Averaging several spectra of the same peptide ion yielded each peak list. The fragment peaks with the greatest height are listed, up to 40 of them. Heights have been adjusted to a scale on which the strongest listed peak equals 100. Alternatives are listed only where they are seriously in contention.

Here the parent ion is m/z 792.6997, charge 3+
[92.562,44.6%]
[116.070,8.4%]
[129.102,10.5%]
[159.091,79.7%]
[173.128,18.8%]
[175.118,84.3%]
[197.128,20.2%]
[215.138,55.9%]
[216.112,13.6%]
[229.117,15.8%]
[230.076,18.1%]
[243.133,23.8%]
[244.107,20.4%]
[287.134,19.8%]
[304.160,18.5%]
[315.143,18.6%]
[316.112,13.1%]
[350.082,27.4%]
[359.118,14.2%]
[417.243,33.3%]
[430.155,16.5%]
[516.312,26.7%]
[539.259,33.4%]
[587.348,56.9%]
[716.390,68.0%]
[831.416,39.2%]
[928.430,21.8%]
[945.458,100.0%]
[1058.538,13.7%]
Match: E[-18.0106]LAGWM[+15.9949]CDVLDSINDEAVIER
Est. probability: 99%
Mods: cyclisation to pyroglutamate on E1 and oxidation on M6; Calculated monoisotopic mass: 2375.0773 Da; Intensity explained: 88%; Cleavages seen: 10 of 20; Protein's organism: Escherichia coli; Stretches of unproven order: E1-W5, M6-S12
Fragment assignments: 159.09 is imm. W, 175.12 is y1, 197.13 is a2, 215.14 is internal-IE-CO, 216.11 is internal-GW-CO, 229.12 is internal-LD, 230.08 is internal-ND, 243.13 is internal-IE, 244.11 is internal-GW, 287.13 is y2-NH3, 304.16 is y2, 315.14 is internal-AGW, 316.11 is internal-DEA, 359.12 is internal-NDE, 417.24 is y3, 430.16 is internal-NDEA, 516.31 is y4, 539.26 is b5, 587.35 is y5, 716.39 is y6, 831.42 is y7, 928.43 is y8-NH3, 945.46 is y8, 1058.54 is y9

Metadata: Species: Escherichia coli. Tandem mass spectra were obtained by HCD.